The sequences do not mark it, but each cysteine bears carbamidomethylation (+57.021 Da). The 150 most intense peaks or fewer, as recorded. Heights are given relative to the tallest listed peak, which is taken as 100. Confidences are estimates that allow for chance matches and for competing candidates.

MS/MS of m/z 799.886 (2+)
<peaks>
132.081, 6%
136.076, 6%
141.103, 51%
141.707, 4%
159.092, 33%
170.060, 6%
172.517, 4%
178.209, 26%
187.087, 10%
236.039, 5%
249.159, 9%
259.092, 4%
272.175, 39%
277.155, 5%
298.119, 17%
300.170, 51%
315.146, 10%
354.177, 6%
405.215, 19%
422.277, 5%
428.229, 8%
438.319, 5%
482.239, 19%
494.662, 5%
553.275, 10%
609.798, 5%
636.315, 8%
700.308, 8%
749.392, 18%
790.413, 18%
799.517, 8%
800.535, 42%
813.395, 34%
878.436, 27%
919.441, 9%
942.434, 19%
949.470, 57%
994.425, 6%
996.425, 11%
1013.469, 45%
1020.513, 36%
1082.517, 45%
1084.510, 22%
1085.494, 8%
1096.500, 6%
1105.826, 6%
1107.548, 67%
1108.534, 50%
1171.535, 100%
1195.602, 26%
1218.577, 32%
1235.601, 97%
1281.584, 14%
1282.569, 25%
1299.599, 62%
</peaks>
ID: IWQSAAELM[Dioxidation]AGAYR
Confidence in the match: 90%
Lower-ranked matches: nothing close
Formula: C70H107N19O22S; Calculated monoisotopic mass: 1597.7559 Da; Cleavages seen: 7 of 13; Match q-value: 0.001; Protein: Multifunctional fusion protein (LOC113493698, A0A7E5VGP8); Position in protein: 128-141; Species: Trichoplusia ni; Measured neutral mass: 1597.757 Da
Peak assignments: 1171.535 y11 | 1299.599 y12 | 300.170 b2 | 1013.469 y9 | 272.175 a2 | 813.395 y7 | 159.092 imm(W) | 1282.569 y12-NH3 | 1084.510 y10 | 942.434 y8 | 1281.584 y12-H2O | 700.308 y6 | 428.229 b3 | 136.076 imm(Y)

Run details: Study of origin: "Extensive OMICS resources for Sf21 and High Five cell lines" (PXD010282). The study's record names Spodoptera frugiperda and Trichoplusia ni. Proteolysis was carried out with trypsin. The peak lists were processed by MaxQuant, which moves fragments of known charge to their 1+ m/z.